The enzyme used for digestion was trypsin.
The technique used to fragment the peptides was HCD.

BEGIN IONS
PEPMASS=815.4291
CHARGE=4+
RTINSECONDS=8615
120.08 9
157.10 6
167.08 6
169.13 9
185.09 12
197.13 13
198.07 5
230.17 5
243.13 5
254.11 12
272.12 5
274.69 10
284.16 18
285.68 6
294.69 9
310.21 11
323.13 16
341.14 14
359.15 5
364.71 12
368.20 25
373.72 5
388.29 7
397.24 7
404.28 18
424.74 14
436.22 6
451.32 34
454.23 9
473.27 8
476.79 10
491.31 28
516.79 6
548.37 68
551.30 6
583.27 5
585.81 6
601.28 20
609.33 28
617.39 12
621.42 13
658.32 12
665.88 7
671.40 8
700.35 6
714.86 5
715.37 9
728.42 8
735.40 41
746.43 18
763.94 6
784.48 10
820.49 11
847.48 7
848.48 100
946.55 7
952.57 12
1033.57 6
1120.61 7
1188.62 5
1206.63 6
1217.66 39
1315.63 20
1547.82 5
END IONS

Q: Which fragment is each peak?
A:
| m/z | ion |
|---|---|
| 848.48 | b5 |
| 548.37 | y2 |
| 735.40 | b4 |
| 1217.66 | y9-H3PO4 |
| 451.32 | y1 |
| 609.33 | y9-H3PO4^2 |
| 491.31 | b2 |
| 601.28 | y8-NH3^2 |
| 1315.63 | y9 |
| 746.43 | y4-H3PO4 |
| 284.16 | internal VSP |
| 404.28 | b1 |
| 197.13 | internal PV |
| 185.09 | internal SP |
| 617.39 | y3-H3PO4 |
| 658.32 | y9^2 |
| 254.11 | internal PSS-H2O |
| 820.49 | a5 |
| 310.21 | internal PVL |
| 784.48 | b5-CH4SO |
| 274.69 | y2^2 |
| 169.13 | internal PV-CO |
| 715.37 | y3 |
| 671.40 | b4-CH4SO |
| 397.24 | internal SPVL |
| 946.55 | y6-H3PO4 |
| 665.88 | y10-H3PO4^2 |
| 1120.61 | y8-H3PO4 |
| 1033.57 | y7-H3PO4 |
| 157.10 | internal SP-CO |
| 763.94 | y12-H3PO4^2 |
| 167.08 | internal SP-H2O |
| 1206.63 | b9 |
| 359.15 | internal PSSS |
| 272.12 | internal PSS |
| 373.72 | y4-H3PO4^2 |
| 243.13 | internal LE |
| 1188.62 | b9-H2O |
| 1547.82 | b12 |
| 714.86 | y10^2 |

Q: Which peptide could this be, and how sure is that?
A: (tmtpro)-VSPM(ox)LPSSSLEVSPVLPSSSLES(ph)PK(tmtpro) [0.99]

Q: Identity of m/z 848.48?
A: The peak at m/z 848.48 comes from b5, that is, the first 5 residues (VSPML), charge 1+.

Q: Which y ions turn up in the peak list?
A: y1, y2, y3, y9 and y10.

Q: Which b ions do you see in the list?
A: b1, b2, b4, b5, b9 and b12.

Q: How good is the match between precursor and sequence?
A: The calculated m/z equals 815.4324; accordingly, the error equals -4.0 ppm.